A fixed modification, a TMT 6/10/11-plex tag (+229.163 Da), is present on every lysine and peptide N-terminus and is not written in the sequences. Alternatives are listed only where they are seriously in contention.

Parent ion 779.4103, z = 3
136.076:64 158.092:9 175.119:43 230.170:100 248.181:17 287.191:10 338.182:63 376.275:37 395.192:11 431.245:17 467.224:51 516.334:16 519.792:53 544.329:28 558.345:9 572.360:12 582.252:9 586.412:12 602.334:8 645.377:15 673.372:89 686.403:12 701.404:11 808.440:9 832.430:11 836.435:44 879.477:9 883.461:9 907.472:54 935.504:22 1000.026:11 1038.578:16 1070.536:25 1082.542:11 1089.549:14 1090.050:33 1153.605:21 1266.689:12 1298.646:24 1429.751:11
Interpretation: GSGLEYAYIDVKDEYR [0.99]
Elemental formula: C100[13C]8H164N22[15N]2O33; Calculated mass: 2335.2102 Da; Error: -0.5 ppm; Explained intensity: 84%; Bonds covered: 13 of 15; Source protein: Dynein light intermediate chain (Dlic, Q9VZ20); Protein positions: 78-93; Protein's organism: Drosophila melanogaster; Observed mass: 2335.209 Da; Residues the ladder does not order: S2-G3, V11-K12
Fragment annotation:
175.119 y1
338.182 y2
467.224 y3
582.252 y4
1038.578 y6
519.792 y6++
1153.605 y7
1266.689 y8
1429.751 y9
832.430 y11++
287.191 b1
431.245 b3
544.329 b4
673.372 b5
836.435 b6
907.472 b7
1070.536 b8
1298.646 b10
935.504 b13++
1000.026 b14++
158.092 y1-NH3
516.334 a4
645.377 a5
808.440 a6
879.477 a7
572.360 int DVK
602.334 int KDE
701.404 int VKDE
136.076 imm. Y
230.170 tag ion

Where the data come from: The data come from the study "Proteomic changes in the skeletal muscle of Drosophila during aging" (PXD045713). Taxonomy: Drosophila melanogaster. Sample conditions: run type: fraction series; strain: w1118; material: thorax (skeletal muscle), male; mixed conditions: age 1 week and 8 weeks; fraction: 14. Protein digestion was performed with trypsin. Acquisition details: instrument Orbitrap Fusion, fragmentation HCD.